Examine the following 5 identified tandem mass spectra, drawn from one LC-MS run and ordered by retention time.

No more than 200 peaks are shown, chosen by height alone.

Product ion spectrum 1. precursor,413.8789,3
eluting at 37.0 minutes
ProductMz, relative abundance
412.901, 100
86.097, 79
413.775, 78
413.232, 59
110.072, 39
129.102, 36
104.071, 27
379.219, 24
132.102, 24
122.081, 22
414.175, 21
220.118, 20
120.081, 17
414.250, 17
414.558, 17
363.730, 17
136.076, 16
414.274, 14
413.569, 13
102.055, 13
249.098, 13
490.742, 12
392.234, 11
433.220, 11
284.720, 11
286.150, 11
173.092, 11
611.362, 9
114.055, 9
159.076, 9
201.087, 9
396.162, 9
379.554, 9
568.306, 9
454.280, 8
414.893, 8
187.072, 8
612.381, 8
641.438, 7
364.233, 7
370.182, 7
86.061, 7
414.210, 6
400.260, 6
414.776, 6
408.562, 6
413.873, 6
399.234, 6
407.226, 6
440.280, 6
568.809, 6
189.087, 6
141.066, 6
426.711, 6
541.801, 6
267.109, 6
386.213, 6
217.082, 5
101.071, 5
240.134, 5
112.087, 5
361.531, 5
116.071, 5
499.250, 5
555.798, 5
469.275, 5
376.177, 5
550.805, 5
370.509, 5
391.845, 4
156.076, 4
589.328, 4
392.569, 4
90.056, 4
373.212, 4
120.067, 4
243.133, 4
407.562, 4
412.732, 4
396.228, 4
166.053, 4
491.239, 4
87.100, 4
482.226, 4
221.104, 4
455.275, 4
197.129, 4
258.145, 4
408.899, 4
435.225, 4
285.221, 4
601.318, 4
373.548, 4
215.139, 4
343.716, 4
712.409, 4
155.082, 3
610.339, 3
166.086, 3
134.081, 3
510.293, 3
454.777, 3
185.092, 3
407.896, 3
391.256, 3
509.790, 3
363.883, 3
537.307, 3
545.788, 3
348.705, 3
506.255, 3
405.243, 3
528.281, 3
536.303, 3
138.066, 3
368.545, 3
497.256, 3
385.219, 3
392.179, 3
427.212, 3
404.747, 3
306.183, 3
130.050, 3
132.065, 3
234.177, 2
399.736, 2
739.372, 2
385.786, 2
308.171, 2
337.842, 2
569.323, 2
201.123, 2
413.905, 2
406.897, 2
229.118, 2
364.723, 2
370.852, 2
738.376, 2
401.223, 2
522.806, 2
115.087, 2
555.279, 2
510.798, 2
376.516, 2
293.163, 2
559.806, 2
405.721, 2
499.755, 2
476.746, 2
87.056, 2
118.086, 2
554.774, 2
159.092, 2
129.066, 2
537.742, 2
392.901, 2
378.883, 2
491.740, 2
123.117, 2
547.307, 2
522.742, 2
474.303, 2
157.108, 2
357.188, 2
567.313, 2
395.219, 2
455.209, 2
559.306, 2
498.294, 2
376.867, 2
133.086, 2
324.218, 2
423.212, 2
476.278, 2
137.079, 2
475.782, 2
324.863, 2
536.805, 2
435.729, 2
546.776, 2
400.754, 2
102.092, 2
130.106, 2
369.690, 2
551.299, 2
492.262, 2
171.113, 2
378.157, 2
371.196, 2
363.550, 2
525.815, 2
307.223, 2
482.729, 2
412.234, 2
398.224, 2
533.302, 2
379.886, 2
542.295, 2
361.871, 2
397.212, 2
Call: REIAMHNQQL
Match confidence: 95%
Molecular formula: C51H86N18O16S | Calculated monoisotopic mass: 1238.6190 Da | Precursor error: -3.3 ppm | Explained intensity: 18% | Bonds covered: 7 of 9 | Organism: Homo sapiens
Assignments: 86.097 (L/I immonium), 87.056 (N immonium), 87.100 (L/I immonium iso1), 101.071 (Q immonium), 102.055 (E immonium), 110.072 (H immonium), 112.087 (R-NH3 immonium), 132.102 (y1), 243.133 (y2-NH3), 286.150 (b2), 369.690 (b6²⁺), 371.196 (y3-NH3), 399.234 (b3), 426.711 (b7²⁺), 427.212 (b7²⁺ iso1), 482.226 (b8-NH3²⁺), 482.729 (b8-NH3²⁺ iso1), 490.742 (b8²⁺), 491.239 (b8²⁺ iso1), 491.740 (b8²⁺ iso2), 554.774 (b9²⁺), 555.279 (b9²⁺ iso1), 601.318 (b5), 738.376 (b6)
Likely interfering peptide: REFPTHRSVL (3+), giving 433.220 (b3), 474.303 (y4), 611.362 (y5), 712.409 (y6)

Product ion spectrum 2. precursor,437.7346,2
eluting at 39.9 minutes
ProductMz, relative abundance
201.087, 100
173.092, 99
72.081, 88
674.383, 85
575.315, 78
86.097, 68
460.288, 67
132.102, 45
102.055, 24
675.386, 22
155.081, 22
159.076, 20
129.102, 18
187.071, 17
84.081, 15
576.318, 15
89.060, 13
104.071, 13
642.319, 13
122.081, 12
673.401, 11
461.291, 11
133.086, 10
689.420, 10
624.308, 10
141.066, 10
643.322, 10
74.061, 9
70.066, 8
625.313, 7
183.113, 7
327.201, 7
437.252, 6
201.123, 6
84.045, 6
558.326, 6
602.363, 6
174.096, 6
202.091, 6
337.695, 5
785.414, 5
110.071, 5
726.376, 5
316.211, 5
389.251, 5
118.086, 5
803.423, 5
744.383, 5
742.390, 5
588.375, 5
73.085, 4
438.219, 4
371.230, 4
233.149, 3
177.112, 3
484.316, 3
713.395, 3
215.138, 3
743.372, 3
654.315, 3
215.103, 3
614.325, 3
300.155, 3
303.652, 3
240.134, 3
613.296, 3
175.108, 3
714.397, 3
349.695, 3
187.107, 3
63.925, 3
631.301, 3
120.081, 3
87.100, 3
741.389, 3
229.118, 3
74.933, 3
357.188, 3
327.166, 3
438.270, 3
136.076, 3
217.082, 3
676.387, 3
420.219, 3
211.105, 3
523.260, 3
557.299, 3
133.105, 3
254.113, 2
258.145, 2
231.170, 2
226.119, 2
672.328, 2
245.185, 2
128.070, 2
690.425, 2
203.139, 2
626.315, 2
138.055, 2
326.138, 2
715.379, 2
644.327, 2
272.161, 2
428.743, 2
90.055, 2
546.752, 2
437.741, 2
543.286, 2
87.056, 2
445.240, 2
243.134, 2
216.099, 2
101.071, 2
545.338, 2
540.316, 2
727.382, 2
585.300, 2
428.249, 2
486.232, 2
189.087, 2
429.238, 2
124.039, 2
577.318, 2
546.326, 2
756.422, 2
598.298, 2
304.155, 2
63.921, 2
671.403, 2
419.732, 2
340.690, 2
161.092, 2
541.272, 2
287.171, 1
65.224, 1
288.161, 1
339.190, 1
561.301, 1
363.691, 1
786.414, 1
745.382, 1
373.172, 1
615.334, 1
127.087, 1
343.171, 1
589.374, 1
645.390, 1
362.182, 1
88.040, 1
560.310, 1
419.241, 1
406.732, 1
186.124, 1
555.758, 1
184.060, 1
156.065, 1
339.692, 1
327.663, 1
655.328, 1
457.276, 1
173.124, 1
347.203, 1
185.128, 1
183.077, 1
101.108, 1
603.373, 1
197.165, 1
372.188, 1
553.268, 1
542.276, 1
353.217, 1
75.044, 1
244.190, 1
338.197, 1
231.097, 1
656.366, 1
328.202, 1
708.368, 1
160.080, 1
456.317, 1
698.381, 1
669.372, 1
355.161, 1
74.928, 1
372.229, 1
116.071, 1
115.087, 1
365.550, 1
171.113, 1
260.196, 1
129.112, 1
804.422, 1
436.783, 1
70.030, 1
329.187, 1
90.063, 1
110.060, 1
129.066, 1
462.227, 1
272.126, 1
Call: AEVDARTL
Match confidence: 99%
Molecular formula: C36H63N11O14 | Calculated monoisotopic mass: 873.4556 Da | Precursor error: -1.1 ppm | Explained intensity: 68% | Bonds covered: 7 of 7 | Organism: Homo sapiens
Assignments: 72.081 (V immonium), 73.085 (V immonium iso1), 74.061 (T immonium), 84.045 (E-H2O immonium), 86.097 (L/I immonium), 87.100 (L/I immonium iso1), 88.040 (D immonium), 102.055 (E immonium), 129.112 (R immonium), 132.102 (y1), 133.105 (y1 iso1), 159.076 (DA-CO internal), 160.080 (DA-CO internal iso1), 173.092 (a2), 174.096 (a2 iso1), 183.077 (b2-H2O), 187.071 (DA internal), 187.107 (VD-CO internal), 201.087 (b2), 201.123 (EV-CO internal), 202.091 (b2 iso1), 215.103 (VD internal), 215.138 (y2-H2O), 229.118 (EV internal), 233.149 (y2), 272.161 (a3), 288.161 (y5²⁺), 300.155 (b3), 337.695 (y6²⁺), 338.197 (y6²⁺ iso1), 343.171 (DAR internal), 372.188 (b7²⁺), 389.251 (y3), 460.288 (y4), 461.291 (y4 iso1), 557.299 (y5-H2O), 575.315 (y5), 576.318 (y5 iso1), 577.318 (y5 iso2), 614.325 (a6), 615.334 (a6 iso1), 624.308 (b6-H2O), 625.313 (b6-H2O iso1), 626.315 (b6-H2O iso2), 642.319 (b6), 643.322 (b6 iso1), 644.327 (b6 iso2), 656.366 (y6-H2O), 674.383 (y6), 675.386 (y6 iso1), 676.387 (y6 iso2), 743.372 (b7), 785.414 (y7-H2O), 786.414 (y7-H2O iso1), 803.423 (y7), 804.422 (y7 iso1)

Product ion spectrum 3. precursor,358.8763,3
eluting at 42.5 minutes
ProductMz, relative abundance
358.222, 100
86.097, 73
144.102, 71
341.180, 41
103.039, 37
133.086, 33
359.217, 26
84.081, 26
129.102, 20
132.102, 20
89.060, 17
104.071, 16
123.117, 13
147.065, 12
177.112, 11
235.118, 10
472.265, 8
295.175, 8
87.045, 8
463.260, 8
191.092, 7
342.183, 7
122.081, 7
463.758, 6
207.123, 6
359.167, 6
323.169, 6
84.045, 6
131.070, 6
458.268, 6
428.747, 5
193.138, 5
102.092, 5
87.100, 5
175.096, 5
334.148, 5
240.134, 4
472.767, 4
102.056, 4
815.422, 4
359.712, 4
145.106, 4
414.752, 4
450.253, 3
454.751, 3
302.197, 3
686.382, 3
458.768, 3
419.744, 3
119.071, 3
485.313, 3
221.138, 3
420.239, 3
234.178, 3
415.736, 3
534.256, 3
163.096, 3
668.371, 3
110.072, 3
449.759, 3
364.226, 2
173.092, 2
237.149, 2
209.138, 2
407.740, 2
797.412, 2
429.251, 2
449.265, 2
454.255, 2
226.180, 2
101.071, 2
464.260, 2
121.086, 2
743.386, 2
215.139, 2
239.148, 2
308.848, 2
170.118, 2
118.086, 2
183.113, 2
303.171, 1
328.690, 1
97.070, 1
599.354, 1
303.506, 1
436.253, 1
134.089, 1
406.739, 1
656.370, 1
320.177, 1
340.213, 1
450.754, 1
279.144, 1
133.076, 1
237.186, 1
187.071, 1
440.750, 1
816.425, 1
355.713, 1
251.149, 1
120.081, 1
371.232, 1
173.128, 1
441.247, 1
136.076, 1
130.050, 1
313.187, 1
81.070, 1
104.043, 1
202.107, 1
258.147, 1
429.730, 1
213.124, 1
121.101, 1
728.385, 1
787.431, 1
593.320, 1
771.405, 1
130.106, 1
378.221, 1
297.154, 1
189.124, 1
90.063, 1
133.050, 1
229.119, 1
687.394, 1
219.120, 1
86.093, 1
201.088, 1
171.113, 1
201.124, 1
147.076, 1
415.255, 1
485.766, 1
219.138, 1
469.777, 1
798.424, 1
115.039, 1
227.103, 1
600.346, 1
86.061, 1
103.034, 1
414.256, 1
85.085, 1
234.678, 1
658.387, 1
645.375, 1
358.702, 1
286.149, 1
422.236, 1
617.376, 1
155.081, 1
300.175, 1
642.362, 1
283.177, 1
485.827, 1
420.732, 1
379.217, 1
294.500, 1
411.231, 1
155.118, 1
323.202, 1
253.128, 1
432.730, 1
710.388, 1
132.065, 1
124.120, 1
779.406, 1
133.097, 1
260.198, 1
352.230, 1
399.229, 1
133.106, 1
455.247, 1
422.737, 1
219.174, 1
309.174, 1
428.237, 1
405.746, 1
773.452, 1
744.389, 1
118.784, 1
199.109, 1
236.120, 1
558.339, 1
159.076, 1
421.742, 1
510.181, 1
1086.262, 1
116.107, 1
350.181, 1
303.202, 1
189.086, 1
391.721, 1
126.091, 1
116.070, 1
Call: KELERVTSL
Match confidence: 98%
Molecular formula: C46H83N13O16 | Calculated monoisotopic mass: 1073.6081 Da | Precursor error: -0.9 ppm | Explained intensity: 24% | Bonds covered: 6 of 8 | Organism: Homo sapiens
Assignments: 84.045 (E-H2O immonium), 84.081 (K-NH3 immonium), 85.085 (K-NH3 immonium iso1), 86.097 (L/I immonium), 87.100 (L/I immonium iso1), 102.056 (E immonium), 132.102 (y1), 177.112 (b3-H2O²⁺), 201.124 (y2-H2O), 219.138 (y2), 240.134 (b2-H2O), 258.147 (b2), 320.177 (y3), 328.690 (b5²⁺), 371.232 (b3), 378.221 (b6²⁺), 419.744 (b7-H2O²⁺), 420.239 (b7-NH3²⁺), 428.747 (b7²⁺), 429.251 (b7²⁺ iso1), 463.260 (b8-H2O²⁺), 463.758 (b8-H2O²⁺ iso1), 464.260 (b8-H2O²⁺ iso2), 472.265 (b8²⁺), 472.767 (b8²⁺ iso1), 656.370 (b5), 686.382 (y6-H2O)

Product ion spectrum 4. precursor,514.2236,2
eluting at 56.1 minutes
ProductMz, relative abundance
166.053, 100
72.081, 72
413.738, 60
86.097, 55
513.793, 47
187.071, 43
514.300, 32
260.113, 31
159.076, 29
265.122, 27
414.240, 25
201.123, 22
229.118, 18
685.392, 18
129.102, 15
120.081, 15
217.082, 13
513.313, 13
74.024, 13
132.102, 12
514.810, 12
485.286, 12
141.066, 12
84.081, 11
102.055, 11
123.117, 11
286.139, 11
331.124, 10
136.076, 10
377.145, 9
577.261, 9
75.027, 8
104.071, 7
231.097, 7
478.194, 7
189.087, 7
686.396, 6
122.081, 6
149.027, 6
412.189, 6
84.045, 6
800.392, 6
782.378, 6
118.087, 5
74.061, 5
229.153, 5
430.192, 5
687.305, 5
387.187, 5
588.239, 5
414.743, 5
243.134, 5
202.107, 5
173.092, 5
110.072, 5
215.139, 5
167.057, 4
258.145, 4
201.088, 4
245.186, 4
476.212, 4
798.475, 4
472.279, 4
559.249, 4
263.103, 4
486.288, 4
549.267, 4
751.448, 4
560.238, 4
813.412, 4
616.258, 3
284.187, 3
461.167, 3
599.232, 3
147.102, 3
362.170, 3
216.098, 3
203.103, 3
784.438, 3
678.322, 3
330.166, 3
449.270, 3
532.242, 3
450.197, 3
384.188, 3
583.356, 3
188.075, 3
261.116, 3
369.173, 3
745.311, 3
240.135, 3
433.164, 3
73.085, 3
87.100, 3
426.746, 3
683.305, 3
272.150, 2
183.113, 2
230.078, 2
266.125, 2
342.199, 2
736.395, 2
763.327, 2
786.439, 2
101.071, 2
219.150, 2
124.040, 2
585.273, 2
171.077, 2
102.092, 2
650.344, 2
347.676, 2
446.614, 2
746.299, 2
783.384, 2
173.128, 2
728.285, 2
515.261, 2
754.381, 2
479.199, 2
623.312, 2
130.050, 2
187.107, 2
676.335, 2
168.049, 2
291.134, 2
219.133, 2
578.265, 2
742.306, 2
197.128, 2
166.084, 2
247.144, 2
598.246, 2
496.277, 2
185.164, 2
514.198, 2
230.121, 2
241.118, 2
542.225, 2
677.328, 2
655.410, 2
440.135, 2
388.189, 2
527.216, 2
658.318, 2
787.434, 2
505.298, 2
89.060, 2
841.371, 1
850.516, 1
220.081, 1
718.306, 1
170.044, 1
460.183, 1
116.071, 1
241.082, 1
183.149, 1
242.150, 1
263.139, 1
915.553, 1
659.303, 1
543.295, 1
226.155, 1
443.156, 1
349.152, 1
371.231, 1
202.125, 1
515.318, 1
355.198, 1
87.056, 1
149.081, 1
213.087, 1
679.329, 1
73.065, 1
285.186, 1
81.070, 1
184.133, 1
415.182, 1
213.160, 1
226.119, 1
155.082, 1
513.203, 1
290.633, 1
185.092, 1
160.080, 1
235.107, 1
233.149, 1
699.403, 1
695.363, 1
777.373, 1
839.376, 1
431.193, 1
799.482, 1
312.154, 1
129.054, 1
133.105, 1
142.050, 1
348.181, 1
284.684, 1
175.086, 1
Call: GEVTNDFVM[Oxidation]
Match confidence: 99%
Molecular formula: C43H66N10O17S | Calculated monoisotopic mass: 1026.4328 Da | Precursor error: -0.2 ppm | Explained intensity: 38% | Bonds covered: 7 of 8 | Organism: Homo sapiens
Assignments: 72.081 (V immonium), 73.085 (V immonium iso1), 74.061 (T immonium), 84.045 (E-H2O immonium), 87.056 (N immonium), 102.055 (E immonium), 120.081 (F immonium), 159.076 (a2), 160.080 (a2 iso1), 166.053 (y1), 167.057 (y1 iso1), 187.071 (b2), 188.075 (b2 iso1), 201.123 (y2-CH4SO), 202.125 (y2-CH4SO iso1), 258.145 (a3), 265.122 (y2), 266.125 (y2 iso1), 286.139 (b3), 312.154 (EVT-H2O internal), 330.166 (EVT internal), 331.124 (TND internal), 362.170 (DFV internal), 369.173 (b4-H2O), 377.145 (NDF internal), 387.187 (b4), 388.189 (b4 iso1), 412.189 (y3), 430.192 (VTND internal), 431.193 (VTND internal iso1), 476.212 (NDFV internal), 478.194 (TNDF internal), 479.199 (TNDF internal iso1), 527.216 (y4), 577.261 (y5-CH4SO), 578.265 (y5-CH4SO iso1), 598.246 (b6-H2O), 599.232 (b6-NH3), 616.258 (b6), 742.306 (y6), 745.311 (b7-H2O), 746.299 (b7-NH3), 763.327 (b7), 777.373 (y7-CH4SO), 841.371 (y7)

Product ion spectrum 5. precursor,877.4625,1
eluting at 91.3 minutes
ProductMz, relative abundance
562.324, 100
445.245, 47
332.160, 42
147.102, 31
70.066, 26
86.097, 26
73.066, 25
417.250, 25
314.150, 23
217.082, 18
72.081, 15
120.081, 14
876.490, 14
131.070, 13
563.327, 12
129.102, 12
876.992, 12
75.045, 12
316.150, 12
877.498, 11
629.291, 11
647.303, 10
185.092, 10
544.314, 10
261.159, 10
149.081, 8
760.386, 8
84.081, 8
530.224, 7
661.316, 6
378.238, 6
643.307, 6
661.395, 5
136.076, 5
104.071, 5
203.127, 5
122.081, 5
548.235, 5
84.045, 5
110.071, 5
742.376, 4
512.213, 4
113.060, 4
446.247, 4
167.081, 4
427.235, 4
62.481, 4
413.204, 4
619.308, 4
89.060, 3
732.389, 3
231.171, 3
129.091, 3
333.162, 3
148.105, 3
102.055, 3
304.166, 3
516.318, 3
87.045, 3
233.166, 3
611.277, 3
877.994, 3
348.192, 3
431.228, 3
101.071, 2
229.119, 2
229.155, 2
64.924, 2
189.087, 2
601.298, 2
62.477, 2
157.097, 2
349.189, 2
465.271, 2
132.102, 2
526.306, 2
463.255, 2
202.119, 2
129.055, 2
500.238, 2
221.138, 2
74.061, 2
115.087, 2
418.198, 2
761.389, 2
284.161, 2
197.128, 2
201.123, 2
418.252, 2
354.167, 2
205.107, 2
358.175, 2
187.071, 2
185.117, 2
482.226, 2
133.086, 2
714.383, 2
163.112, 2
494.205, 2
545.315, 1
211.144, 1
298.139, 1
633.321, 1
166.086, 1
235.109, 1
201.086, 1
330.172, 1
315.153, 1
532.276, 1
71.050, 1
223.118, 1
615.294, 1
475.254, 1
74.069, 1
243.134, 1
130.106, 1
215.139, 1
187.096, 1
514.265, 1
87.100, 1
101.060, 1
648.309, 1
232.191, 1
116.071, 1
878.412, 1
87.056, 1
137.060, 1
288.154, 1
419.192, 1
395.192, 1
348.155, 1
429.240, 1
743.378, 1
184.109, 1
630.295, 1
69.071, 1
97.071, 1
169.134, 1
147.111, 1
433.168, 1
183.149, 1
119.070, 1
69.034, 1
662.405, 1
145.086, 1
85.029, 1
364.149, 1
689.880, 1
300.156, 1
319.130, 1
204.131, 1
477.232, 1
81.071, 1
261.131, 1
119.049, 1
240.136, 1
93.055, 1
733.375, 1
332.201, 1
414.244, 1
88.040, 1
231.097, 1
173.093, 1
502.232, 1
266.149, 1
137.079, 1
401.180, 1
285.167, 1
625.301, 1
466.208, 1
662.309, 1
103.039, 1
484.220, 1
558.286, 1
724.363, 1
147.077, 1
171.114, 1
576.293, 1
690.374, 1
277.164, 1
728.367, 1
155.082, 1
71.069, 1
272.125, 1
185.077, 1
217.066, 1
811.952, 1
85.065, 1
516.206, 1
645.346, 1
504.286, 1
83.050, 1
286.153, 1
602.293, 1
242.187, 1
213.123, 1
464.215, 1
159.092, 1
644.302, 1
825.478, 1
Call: SEVPSFLV
Match confidence: 90%
Alternative assignments: IDSPSFIV [10%]
Molecular formula: C41H64N8O13 | Calculated monoisotopic mass: 876.4593 Da | Precursor error: -4.6 ppm | Explained intensity: 52% | Bonds covered: 6 of 7 | Organism: Homo sapiens
Assignments for the first candidate: 70.066 (P immonium), 71.069 (P immonium iso1), 72.081 (V immonium), 84.045 (E-H2O immonium), 86.097 (L/I immonium), 87.100 (L/I immonium iso1), 102.055 (E immonium), 120.081 (F immonium), 189.087 (a2), 217.082 (b2), 231.171 (y2), 266.149 (VPS-H2O internal), 284.161 (VPS internal), 285.167 (VPS internal iso1), 288.154 (a3), 314.150 (PSF-H2O internal), 315.153 (PSF-H2O internal iso1), 316.150 (b3), 332.160 (PSF internal), 333.162 (PSF internal iso1), 348.192 (SFL internal), 378.238 (y3), 395.192 (b4-H2O), 413.204 (b4), 431.228 (VPSF internal), 445.245 (PSFL internal), 446.247 (PSFL internal iso1), 465.271 (y4), 482.226 (b5-H2O), 500.238 (b5), 544.314 (y5-H2O), 545.315 (y5-H2O iso1), 562.324 (y5), 563.327 (y5 iso1), 619.308 (a6), 629.291 (b6-H2O), 630.295 (b6-H2O iso1), 647.303 (b6), 648.309 (b6 iso1), 661.395 (y6), 662.405 (y6 iso1), 732.389 (a7), 742.376 (b7-H2O), 743.378 (b7-H2O iso1), 760.386 (b7), 761.389 (b7 iso1)

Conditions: The sample originates from Homo sapiens. The study asks how the aminopeptidase ERAP2 shapes the peptide repertoire presented by HLA-B*40:02, an MHC class I allele linked to ankylosing spondylitis. HLA-B*40:02-bound peptides from wild-type and CRISPR ERAP2-knockout C1R-B*40:02 transfectant cells were compared by label-free quantitative LC-MS/MS, with three independent preparations per cell line. Digestion enzyme: none used. Recorded with HCD fragmentation (instrument: Q Exactive).